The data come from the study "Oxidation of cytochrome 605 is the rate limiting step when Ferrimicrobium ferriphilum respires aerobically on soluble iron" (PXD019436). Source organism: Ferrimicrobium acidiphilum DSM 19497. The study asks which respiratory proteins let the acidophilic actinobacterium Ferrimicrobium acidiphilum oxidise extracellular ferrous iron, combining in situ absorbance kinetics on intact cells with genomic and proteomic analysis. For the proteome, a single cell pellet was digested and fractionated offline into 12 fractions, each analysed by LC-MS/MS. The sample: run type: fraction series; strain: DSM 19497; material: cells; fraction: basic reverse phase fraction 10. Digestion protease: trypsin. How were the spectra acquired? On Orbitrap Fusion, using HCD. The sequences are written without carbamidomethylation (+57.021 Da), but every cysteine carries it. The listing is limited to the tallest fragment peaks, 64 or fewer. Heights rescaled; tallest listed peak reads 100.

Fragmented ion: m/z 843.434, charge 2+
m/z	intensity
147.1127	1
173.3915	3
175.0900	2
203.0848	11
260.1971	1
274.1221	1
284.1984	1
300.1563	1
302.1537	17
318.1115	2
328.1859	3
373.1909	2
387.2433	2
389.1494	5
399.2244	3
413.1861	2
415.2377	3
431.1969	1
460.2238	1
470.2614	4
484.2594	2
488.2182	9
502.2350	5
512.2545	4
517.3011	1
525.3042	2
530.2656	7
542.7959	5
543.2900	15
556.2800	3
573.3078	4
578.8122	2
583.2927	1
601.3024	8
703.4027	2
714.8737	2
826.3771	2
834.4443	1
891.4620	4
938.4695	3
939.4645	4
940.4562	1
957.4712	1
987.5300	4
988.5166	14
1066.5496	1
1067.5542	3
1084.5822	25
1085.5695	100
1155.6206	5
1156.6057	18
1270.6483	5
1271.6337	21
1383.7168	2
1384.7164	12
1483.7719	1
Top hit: MAVLDAPPGMSVQ(+0.98)QIK, 55%; alternatively MAVLDAPPGMSVQQ(+0.98)IK, 45%
Source protein: Phage tail sheath protein (FEAC_28460, A0A0D8FR14)
Taxon: Ferrimicrobium acidiphilum
Fragment annotation, taking the likeliest candidate:
ion	m/z
y1	147.1127
a2	175.0900
b2	203.0848
y2	260.1971
internal AVL	284.1984
internal LDA	300.1563
b3	302.1537
internal VLD	328.1859
a4	387.2433
internal AVLD	399.2244
b4	415.2377
internal VQ(+0.98)QI	470.2614
b5-H2O	512.2545
y4	517.3011
b5	530.2656
y10²⁺	543.2900
a6	573.3078
y11²⁺	578.8122
b6-H2O	583.2927
b6	601.3024
y6	703.4027
y7	834.4443
y8	891.4620
y9	988.5166
y10-H2O	1067.5542
y10	1085.5695
y11	1156.6057
y12	1271.6337
y13	1384.7164
y14	1483.7719